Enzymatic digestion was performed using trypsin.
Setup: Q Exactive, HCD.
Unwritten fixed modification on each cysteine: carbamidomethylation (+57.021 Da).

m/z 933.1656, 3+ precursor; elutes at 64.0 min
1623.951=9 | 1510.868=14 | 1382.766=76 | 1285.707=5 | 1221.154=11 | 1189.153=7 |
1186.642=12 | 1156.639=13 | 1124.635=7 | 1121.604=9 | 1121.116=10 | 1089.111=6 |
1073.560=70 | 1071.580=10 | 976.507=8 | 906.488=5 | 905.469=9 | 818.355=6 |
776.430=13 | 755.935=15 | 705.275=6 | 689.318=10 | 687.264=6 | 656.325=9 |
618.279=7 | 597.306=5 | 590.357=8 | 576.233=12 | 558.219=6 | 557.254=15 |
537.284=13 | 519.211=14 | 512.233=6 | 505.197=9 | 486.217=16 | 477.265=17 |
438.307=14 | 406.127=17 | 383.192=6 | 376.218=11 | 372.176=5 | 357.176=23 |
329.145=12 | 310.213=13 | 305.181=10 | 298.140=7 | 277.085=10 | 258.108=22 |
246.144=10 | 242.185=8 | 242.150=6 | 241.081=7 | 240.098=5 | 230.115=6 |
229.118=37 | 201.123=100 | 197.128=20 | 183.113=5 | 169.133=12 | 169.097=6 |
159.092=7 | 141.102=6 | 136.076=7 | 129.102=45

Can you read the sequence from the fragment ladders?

Precursor (3+) at m/z 933.1656: neutral mass 2796.475 Da.

y ladder, read from the C-terminal end, beginning with water plus a proton (19.018):
y? 305.181: +286.163 = unidentified residues
y? 376.218: +71.037 = A
y? 477.265: +101.047 = T
y? 590.357: +113.092 = L/I
y? 776.430: +186.073 = W
y? 905.469: +129.039 = E
y? 976.507: +71.038 = A
y? 1073.560: +97.053 = P
y? 1186.642: +113.082 = L/I
y? 1285.707: +99.065 = V
y? 1382.766: +97.059 = P
y? 1510.868: +128.102 = K
y? 1623.951: +113.083 = L/I
Last y -> MH+ (whole peptide): 1173.53 = unidentified residues

b ladder from the N-terminus, baseline proton = 1.007:
b2 229.118: +228.111 = tentatively D + L/I, or E + V, or M + P, order unknown
b3 357.176: +128.058 = Q
b4 486.217: +129.041 = E
b5 557.254: +71.037 = A
b6 656.325: +99.071 = V

Joining the ladders at b 656.325 and y 1623.951: 518.21 = unidentified residues

Combined: <gap 228.111>QEAV<gap 518.21>LKPVLPAEWLTA<gap 286.163>. These steps give only the mass of each gap. L = Leu or Ile.

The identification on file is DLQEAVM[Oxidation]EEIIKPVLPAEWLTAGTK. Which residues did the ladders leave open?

DL weighs 228.111, for the gap of 228.111.
M[Oxidation]EEI weighs 518.205, for the gap of 518.21.
GTK weighs 286.164, for the gap of 286.163.
Its calculated mass is 2796.462 Da, and the precursor gives 2796.475.

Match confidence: confident
Annotation:
129.102	y1-18
141.102	internal PA-28
159.092	immonium W
169.097	internal PA
169.133	internal PV-28
197.128	internal PV
201.123	a2
229.118	b2
230.115	internal TAG
240.098	internal QE-18
242.150	internal LQ
242.185	internal IK
258.108	internal QE
277.085	internal M[Oxidation]E
298.140	internal PAE
305.181	y3
310.213	internal PVL
329.145	internal QEA
357.176	b3
372.176	internal EEI
376.218	y4
406.127	internal M[Oxidation]EE
438.307	internal IKPV
477.265	y5
486.217	b4
505.197	internal VM[Oxidation]EE
519.211	internal M[Oxidation]EEI
537.284	y10^2
557.254	b5
590.357	y6
597.306	internal PAEWL
656.325	b6
755.935	y14^2
776.430	y7
905.469	y8
976.507	y9
1071.580	y19^2
1073.560	y10
1089.111	y20-64^2
1121.116	y20^2
1124.635	y21-64^2
1156.639	y21^2
1186.642	y11
1189.153	y22-64^2
1221.154	y22^2
1285.707	y12
1382.766	y13
1510.868	y14
1623.951	y15